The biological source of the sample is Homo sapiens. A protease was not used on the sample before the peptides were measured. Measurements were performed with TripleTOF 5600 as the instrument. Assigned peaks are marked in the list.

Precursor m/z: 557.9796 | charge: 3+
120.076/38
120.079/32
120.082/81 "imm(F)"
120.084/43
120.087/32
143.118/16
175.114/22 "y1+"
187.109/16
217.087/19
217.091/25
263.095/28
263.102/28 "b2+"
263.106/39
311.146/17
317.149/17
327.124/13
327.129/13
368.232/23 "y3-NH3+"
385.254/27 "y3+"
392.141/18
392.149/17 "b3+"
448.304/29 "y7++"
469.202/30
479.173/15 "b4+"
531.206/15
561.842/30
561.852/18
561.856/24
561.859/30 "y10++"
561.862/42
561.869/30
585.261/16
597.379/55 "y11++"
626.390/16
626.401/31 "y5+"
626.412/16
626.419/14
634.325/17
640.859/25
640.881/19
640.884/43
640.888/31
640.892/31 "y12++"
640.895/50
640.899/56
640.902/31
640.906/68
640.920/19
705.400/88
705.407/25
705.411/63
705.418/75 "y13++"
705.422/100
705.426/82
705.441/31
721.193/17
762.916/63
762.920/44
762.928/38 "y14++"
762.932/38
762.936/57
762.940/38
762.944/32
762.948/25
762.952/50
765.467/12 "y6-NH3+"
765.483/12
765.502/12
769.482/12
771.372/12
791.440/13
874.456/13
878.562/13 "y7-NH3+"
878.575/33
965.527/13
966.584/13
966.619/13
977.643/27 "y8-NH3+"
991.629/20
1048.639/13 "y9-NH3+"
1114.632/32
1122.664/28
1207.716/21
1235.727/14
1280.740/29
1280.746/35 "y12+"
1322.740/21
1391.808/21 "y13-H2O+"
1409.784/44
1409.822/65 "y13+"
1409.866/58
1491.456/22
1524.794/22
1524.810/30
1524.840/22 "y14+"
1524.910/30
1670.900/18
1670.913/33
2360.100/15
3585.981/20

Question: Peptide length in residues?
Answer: 15 residues long.

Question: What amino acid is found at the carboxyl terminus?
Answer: That is arginine (R).

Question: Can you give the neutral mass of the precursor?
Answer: 1670.917 Da, from (m/z − 1.00728) × 3.

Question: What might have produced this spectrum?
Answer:
1. FDESAGAVLRIQPLR (99%)